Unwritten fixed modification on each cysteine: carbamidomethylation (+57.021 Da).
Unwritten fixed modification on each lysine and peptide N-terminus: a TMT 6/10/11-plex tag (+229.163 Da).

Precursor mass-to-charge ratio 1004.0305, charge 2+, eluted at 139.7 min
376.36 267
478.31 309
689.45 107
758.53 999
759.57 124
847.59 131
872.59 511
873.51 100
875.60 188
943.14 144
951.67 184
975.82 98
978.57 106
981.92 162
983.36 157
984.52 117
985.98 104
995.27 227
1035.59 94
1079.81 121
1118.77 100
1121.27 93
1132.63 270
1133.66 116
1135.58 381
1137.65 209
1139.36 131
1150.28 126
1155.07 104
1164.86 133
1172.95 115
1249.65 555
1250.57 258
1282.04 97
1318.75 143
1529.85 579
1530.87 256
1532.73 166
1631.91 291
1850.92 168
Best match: TFPNWMENPWVK (confidence 99%)
Mods: only the fixed ones | Elemental formula: C90[13C]8H141N19[15N]2O22S | Mass error: -1.3 ppm | Intensity explained: 71% | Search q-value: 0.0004 | Protein: Ephrin type-B receptor 2 (EPHB2, P29323) | Location: 126-137 | Taxon: Homo sapiens | Observed mass: 2006.046 Da | Stretches of unproven order: T1-F2, P3-N4, M6-E7, P9-W10
Marked peaks:
376.36 267 y1
478.31 309 b2
689.45 107 b4
758.53 999 y4
759.57 124 y4 13C
847.59 131 a5
872.59 511 y5
873.51 100 y5 13C
875.60 188 b5
943.14 144 none
951.67 184 none
975.82 98 none
978.57 106 a6
981.92 162 none
983.36 157 none
984.52 117 none
985.98 104 none
995.27 227 precursor-H2O++
1035.59 94 none
1079.81 121 none
1118.77 100 none
1121.27 93 none
1132.63 270 y7
1133.66 116 y7 13C
1135.58 381 b7
1137.65 209 none
1139.36 131 none
1150.28 126 none
1155.07 104 none
1164.86 133 none
1172.95 115 none
1249.65 555 b8
1250.57 258 b8 13C
1282.04 97 none
1318.75 143 y8
1529.85 579 y10
1530.87 256 y10 13C
1532.73 166 b10
1631.91 291 b11
1850.92 168 none

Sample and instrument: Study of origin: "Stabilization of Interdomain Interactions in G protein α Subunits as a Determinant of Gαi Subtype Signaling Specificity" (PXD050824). Origin (species): Homo sapiens. Proteins were cut into peptides with trypsin. Spectra from Orbitrap Fusion, fragmentation method CID. Fragment tolerance: 0.5 m/z.